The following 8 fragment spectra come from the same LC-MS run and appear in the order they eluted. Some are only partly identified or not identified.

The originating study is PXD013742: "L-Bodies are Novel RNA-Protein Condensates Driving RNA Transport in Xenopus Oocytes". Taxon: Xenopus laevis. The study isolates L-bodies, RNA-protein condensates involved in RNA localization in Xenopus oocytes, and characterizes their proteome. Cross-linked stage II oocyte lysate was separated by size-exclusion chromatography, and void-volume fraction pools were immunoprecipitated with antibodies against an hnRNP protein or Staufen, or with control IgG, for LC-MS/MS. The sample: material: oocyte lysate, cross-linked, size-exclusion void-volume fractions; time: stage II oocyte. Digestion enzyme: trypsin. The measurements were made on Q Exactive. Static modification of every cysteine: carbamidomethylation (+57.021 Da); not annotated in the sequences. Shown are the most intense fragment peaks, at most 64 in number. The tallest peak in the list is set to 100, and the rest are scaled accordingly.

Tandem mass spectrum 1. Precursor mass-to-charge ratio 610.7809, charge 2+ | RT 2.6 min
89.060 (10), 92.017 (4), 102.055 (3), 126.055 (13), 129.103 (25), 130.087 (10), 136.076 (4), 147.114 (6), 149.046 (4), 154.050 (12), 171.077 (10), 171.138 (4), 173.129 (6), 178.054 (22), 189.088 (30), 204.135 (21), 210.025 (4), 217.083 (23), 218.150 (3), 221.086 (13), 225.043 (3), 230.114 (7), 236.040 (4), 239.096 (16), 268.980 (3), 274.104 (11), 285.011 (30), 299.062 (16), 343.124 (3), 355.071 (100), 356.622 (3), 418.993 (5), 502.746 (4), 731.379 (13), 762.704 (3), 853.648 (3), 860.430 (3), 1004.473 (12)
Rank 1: SEGSEGGRQEGK, probability 0.90
Calculated mass: 1219.5429 Da
Precursor error: +3.6 ppm
Annotation:
mz,ion
102.055,imm. E
129.103,y1-H2O+
130.087,y1-NH3+
147.114,y1+
189.088,a2+
204.135,y2+
217.083,b2+
274.104,b3+
343.124,b4-H2O+
502.746,y10++
731.379,y7+
860.430,y8+
1004.473,y10+

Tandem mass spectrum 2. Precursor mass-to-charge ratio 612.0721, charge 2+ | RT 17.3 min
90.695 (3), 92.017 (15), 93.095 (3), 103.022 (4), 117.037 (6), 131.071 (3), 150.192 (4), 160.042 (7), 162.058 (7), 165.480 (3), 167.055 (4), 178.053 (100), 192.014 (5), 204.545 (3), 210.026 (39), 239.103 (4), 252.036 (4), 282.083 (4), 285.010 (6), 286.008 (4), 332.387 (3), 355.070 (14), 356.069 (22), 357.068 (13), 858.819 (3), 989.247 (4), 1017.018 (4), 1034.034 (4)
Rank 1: no reliable match

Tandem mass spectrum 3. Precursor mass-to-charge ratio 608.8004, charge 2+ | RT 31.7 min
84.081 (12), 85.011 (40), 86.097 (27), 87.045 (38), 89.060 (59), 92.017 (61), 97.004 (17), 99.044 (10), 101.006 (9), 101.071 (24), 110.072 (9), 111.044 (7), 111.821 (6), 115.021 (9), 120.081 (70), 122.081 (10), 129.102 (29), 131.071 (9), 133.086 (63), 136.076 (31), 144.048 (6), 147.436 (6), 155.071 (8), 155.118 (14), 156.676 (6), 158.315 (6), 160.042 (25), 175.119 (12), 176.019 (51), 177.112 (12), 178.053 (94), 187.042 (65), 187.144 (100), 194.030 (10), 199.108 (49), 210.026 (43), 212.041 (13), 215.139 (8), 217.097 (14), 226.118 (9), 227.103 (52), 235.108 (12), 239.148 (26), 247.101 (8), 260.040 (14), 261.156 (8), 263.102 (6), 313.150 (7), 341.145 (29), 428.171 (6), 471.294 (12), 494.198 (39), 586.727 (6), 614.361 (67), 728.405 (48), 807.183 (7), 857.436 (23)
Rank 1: FDPENPQTLR, probability 0.90
Calculated mass: 1215.5884 Da
Precursor error: -1.8 ppm
Annotation:
mz,ion
86.097,imm. L/I
101.071,imm. Q
120.081,imm. F
175.119,y1+
235.108,a2+
263.102,b2+
614.361,y5+
728.405,y6+

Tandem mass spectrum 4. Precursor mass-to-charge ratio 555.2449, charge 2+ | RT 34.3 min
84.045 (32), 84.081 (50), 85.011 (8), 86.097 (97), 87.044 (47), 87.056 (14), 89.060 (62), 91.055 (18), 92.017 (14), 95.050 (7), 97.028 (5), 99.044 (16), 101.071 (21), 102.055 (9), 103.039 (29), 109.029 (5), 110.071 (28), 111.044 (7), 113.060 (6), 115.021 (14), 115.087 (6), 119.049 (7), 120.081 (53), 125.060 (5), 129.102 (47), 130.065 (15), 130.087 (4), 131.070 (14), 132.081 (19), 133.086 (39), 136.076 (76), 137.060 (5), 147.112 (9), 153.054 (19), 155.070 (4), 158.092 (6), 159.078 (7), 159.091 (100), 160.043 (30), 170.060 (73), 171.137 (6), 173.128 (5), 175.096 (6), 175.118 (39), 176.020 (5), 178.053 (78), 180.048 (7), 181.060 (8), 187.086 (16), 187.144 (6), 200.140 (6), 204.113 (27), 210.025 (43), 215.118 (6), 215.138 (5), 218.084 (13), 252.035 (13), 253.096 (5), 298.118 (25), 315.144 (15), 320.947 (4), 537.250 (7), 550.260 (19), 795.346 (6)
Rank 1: WQMNPYDR, probability 0.30
Annotation:
mz,ion
84.045,imm. Q-NH3
87.056,imm. N
101.071,imm. Q
136.076,imm. Y
158.092,y1-NH3+
159.091,imm. W
175.118,y1+
298.118,b2-NH3+
315.144,b2+
550.260,y4+
795.346,y6+

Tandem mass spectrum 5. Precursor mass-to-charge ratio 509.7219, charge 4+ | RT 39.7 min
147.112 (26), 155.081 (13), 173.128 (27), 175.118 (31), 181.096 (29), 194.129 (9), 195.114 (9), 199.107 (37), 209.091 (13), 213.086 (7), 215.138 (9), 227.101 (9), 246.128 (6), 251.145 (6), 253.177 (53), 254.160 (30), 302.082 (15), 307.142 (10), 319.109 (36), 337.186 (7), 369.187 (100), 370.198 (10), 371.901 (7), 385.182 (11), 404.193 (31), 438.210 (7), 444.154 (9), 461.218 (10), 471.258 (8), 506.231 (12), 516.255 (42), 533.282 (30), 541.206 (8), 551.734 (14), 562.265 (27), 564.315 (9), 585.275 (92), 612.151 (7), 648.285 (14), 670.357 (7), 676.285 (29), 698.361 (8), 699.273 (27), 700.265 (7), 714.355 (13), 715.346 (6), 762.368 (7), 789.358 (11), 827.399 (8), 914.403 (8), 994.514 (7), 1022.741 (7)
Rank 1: no reliable match

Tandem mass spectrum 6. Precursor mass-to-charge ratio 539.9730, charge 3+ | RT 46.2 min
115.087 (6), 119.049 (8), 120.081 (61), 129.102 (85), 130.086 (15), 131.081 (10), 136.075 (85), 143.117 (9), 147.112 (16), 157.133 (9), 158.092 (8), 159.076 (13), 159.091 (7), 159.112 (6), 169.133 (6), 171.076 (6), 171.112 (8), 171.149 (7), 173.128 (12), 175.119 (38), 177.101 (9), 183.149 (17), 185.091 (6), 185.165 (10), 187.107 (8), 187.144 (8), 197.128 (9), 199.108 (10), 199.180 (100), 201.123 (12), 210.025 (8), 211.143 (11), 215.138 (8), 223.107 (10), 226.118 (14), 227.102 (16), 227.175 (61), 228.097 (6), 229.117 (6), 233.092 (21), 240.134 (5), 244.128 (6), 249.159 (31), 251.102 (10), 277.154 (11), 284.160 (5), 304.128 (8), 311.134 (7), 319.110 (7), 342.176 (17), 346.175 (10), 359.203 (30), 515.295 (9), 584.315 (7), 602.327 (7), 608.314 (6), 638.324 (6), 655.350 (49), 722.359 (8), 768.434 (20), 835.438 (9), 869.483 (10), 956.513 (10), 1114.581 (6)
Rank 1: KYPSLNGTILENLR, probability 0.30
Annotation:
mz,ion
136.075,imm. Y
158.092,y1-NH3+
175.119,y1+
515.295,y9++
655.350,y12-NH3++
956.513,b9-H2O+

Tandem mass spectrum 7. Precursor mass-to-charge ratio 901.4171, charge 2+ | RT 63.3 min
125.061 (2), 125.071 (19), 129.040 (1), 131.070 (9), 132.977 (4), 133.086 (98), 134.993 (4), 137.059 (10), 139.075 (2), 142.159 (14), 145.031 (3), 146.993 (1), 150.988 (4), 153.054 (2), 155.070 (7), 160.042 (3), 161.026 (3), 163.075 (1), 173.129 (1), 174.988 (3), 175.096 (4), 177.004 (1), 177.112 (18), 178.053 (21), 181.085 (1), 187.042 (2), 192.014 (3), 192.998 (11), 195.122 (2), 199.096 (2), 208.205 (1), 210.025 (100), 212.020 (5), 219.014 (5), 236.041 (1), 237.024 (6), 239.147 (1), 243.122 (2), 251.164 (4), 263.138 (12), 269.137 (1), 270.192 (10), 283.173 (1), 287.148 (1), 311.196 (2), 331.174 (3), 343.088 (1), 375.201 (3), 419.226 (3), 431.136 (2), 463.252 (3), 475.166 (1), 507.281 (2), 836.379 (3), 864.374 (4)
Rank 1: unidentified

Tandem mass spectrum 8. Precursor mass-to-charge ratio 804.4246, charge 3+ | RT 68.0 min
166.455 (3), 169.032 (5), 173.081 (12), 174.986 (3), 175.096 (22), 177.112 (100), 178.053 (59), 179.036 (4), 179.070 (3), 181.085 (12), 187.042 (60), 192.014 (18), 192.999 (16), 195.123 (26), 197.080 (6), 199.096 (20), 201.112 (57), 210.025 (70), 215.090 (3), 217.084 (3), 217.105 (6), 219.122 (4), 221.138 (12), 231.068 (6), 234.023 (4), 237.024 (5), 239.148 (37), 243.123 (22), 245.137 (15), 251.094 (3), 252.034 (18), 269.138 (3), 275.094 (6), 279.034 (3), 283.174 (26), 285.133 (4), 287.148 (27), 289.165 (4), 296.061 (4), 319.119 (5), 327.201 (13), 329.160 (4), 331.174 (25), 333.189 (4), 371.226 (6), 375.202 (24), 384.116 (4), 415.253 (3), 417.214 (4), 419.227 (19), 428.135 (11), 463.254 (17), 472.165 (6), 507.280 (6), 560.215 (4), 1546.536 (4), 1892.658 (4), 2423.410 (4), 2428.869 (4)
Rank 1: none found